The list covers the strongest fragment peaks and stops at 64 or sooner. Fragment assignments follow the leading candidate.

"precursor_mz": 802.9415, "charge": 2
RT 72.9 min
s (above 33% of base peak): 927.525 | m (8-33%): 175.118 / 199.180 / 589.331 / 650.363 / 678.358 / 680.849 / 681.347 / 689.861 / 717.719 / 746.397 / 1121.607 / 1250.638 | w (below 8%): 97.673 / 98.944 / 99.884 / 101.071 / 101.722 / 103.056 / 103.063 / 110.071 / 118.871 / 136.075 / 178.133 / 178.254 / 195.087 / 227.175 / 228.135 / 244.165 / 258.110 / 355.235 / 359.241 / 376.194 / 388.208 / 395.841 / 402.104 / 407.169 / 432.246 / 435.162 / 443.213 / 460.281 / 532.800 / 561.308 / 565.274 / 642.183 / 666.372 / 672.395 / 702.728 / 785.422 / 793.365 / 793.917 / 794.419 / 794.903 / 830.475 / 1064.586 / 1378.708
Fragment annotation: 927.525 is y9, 650.363 is a6, 678.358 is b6, 1121.607 is y11, 681.347 is y13-NH3 2+, 689.861 is y13 2+, 1250.638 is y12, 746.397 is y14 2+, 175.118 is y1, 680.849 is y13-H2O 2+, 199.180 is a2, 1064.586 is y10, 794.419 is parent-NH3 2+, 830.475 is y8, 1378.708 is y13, 359.241 is y3, 258.110 is int(QE), 532.800 is y10 2+, 110.071 is immonium H, 561.308 is y11 2+, 355.235 is b3, 227.175 is b2, 672.395 is y6, 195.087 is int(GH), 388.208 is b7 2+, 101.071 is immonium Q
Plausible peptides:
  IIQEGHPSALAEAIR (0.99)
Mods: none | Elemental formula: C70H117N21O22 | Precursor mass error: +0.2 ppm | Intensity explained: 70% | Cleavages seen: 10 of 14 | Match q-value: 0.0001 | Order not fixed by the main ion series: S8-A9, L10-E12, A13-I14

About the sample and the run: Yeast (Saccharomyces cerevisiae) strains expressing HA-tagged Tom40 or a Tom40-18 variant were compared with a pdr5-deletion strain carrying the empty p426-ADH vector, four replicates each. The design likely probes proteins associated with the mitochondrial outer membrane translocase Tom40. Sample details: organism: Saccharomyces cerevisiae. enzyme=trypsin. Which fragmentation method? HCD.